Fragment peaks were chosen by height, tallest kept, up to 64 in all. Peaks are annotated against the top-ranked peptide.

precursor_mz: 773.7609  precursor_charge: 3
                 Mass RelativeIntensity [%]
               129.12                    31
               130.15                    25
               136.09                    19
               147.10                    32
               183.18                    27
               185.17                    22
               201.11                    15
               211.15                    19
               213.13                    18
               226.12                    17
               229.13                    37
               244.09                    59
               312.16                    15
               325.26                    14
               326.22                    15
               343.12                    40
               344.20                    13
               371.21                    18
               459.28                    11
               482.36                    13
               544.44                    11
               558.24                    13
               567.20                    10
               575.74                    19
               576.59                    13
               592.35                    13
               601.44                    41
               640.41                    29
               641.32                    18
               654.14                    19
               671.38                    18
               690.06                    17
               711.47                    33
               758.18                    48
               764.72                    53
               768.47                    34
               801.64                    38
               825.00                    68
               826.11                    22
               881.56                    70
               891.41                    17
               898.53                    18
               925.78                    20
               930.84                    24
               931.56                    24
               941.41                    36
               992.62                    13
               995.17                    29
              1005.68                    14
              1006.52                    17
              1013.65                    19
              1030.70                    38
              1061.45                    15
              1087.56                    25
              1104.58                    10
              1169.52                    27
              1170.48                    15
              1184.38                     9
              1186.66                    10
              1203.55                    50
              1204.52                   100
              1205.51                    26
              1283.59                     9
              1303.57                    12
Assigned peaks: 147.10 y1 +K, 459.28 y4 +QAI, 558.24 y5 +V, 671.38 y6 +L, 898.53 y8 +QV, 1013.65 y9 +D, 575.74 y10++ +H, 690.06 y12++ +ID, 185.17 b3++ +RIV, 482.36 b4 +I, 640.41 b6 +TG, 941.41 b9 +DAD, 1169.52 b11 +ID, 654.14 b12++ +H, 711.47 b13++ +D, 825.00 b15++ +QV, 881.56 b16++ +L, 930.84 b17++ +V, 995.17 b18++ +Q, 1030.70 b19++ +A, 1087.56 b20++ +I, 129.12 a1, 1170.48 b11 iso1
ID: RIVITGDADIDHDQVLVQAIK [99%]
PTMs: none; Elemental formula: C101H171N29O33; Monoisotopic mass: 2318.2594 Da; Precursor mass error: +0.6 ppm; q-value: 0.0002; Protein match: Protein 4.1 (Epb41, P48193); Position in protein: 813-833; Species: Mus musculus; Precursor neutral mass: 2318.261 Da

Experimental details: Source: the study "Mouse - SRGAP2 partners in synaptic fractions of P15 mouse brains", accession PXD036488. Organism of origin: Mus musculus. The sample: strain: Swiss; material: brain synaptic membrane fraction; time: postnatal day 15; extract: co-immunoprecipitation, on-bead tryptic digest. Digestion: trypsin. Instrument: Orbitrap Fusion, HCD. The fragment scans are low resolution (about ±0.5 m/z).